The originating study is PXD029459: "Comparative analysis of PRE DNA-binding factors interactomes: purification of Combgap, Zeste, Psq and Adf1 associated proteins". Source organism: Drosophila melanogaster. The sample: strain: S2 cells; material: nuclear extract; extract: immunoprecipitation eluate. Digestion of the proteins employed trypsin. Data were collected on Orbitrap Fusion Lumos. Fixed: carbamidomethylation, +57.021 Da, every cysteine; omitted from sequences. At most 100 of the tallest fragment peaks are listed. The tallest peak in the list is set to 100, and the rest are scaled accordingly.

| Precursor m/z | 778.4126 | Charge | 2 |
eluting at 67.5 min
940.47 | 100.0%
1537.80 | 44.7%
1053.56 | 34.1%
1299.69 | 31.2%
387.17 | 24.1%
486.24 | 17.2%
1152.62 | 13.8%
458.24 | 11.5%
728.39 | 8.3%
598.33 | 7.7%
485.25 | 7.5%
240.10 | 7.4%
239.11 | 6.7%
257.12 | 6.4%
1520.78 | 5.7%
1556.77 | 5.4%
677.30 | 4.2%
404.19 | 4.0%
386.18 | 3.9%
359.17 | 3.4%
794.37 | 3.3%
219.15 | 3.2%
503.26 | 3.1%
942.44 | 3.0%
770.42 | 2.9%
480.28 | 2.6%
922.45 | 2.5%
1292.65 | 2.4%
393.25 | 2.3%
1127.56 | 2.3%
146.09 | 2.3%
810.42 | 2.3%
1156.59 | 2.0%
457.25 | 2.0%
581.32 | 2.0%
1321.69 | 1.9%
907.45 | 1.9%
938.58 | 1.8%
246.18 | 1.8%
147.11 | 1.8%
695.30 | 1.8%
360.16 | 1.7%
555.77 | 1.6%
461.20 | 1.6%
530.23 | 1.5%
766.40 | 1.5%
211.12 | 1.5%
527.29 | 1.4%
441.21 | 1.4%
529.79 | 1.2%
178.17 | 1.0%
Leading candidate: QQFVIPDFTSFVK
Match probability: 99%
Chemical formula: C75H110N16O20
Monoisotopic mass: 1554.8082 Da
Backbone bonds with an ion: 10 of 12
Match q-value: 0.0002
Precursor neutral mass: 1554.811 Da
Marked peaks:
  147.11 y1
  239.11 b2-18
  240.10 b2-17
  246.18 y2
  257.12 b2
  360.16 internal-PDF
  386.18 b3-18
  387.17 b3-17
  393.25 y3
  404.19 b3
  461.20 internal-PDFT
  480.28 y4
  485.25 b4-18
  486.24 b4-17
  503.26 b4
  527.29 y9^2
  581.32 y5
  598.33 b5-18
  695.30 internal-PDFTSF
  728.39 y6
  810.42 b7-18
  922.45 y8-18
  940.47 y8
  1053.56 y9
  1152.62 y10
  1299.69 y11